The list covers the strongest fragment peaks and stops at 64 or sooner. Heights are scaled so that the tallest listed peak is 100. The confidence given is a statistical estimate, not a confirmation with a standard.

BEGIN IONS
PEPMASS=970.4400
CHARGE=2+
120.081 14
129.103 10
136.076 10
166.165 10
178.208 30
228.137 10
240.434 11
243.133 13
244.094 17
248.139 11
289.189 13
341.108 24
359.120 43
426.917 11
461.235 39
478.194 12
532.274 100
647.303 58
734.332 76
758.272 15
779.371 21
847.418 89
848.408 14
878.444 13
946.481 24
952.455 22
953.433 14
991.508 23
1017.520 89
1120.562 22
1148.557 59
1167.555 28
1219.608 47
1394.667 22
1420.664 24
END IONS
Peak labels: {"289.189": "y3", "461.235": "y5", "532.274": "y6", "647.303": "y7", "734.332": "y8", "847.418": "y9", "946.481": "y10", "1017.520": "y11", "1148.557": "y12", "1219.608": "y13", "848.408": "y17++", "359.120": "b3", "129.103": "y1-H2O", "341.108": "b3-H2O", "244.094": "internal N[Deamidated]AG", "120.081": "immonium F"}
Candidate sequences:
* EDNFNTAMAVLSN[Deamidated]AGDAAK (prob. 99%)
Formula: C80H126N22O32S; Monoisotopic mass: 1938.8629 Da; Mass error: +1.3 ppm; Matched intensity: 69%; Cleavages seen: 12 of 18; Measured neutral mass: 1938.865 Da; Order not shown by the fragments: E1-D2, F4-T6, G15-D16, A17-K19

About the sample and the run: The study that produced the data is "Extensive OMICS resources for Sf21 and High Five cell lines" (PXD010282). Species in the dataset: Spodoptera frugiperda and Trichoplusia ni. Protease used: trypsin. The software merged each recognised isotope cluster into one peak at charge 1.